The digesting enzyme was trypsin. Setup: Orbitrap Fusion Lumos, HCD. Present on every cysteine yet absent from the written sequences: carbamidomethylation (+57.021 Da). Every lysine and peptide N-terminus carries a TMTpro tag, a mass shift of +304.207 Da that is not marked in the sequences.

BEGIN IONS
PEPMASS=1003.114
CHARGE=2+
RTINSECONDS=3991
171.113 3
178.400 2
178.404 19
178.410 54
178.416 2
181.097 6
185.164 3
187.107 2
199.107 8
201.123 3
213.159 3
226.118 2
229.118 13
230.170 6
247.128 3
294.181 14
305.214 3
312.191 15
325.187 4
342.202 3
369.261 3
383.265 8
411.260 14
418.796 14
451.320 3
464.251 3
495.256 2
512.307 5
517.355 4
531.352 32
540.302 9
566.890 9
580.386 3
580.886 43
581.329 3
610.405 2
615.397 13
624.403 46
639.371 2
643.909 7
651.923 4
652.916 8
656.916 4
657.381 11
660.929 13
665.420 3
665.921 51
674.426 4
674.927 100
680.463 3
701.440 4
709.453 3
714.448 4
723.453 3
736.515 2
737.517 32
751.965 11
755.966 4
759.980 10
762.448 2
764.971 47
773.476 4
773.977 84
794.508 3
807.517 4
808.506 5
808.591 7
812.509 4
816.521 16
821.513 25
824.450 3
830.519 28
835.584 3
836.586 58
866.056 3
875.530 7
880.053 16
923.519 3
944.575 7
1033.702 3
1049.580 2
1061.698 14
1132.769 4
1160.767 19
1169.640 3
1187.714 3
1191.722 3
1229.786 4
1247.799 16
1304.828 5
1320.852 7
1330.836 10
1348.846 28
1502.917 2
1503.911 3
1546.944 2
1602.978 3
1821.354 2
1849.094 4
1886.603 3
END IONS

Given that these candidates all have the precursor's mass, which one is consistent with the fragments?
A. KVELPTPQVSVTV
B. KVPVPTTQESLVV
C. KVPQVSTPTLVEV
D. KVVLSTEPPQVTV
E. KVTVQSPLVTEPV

C.

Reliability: 99%
Identified fragments: int(TP-CO) at 171.113; int(TP-H2O) at 181.097; int(LV-CO) at 185.164; int(VS) at 187.107; int(TP) at 199.107; int(LV) at 213.159; int(PQ) at 226.118; y2-H2O+ at 229.118; y2+ at 247.128; int(PTL-H2O) at 294.181; cleaved tag at 305.214; int(PTL) at 312.191; int(VPQ) at 325.187; int(LVE) at 342.202; int(PTLV) at 411.260; int(PTLVE) at 540.302; b6-H2O++ at 615.397; b6++ at 624.403; y6-H2O+ at 639.371; y6+ at 657.381; b7-H2O++ at 665.921; b7++ at 674.927; b8-H2O++ at 714.448; b8++ at 723.453; b1+ at 737.517; b9-H2O++ at 764.971; b9++ at 773.977; a2+ at 808.591; b10-H2O++ at 821.513; b10++ at 830.519; b2+ at 836.586; b11++ at 880.053; b12++ at 944.575; a4+ at 1033.702; b4+ at 1061.698; a5+ at 1132.769; b5+ at 1160.767; y11+ at 1169.640; b6-H2O+ at 1229.786; b6+ at 1247.799; a7+ at 1320.852; b7-H2O+ at 1330.836; b7+ at 1348.846; b9+ at 1546.944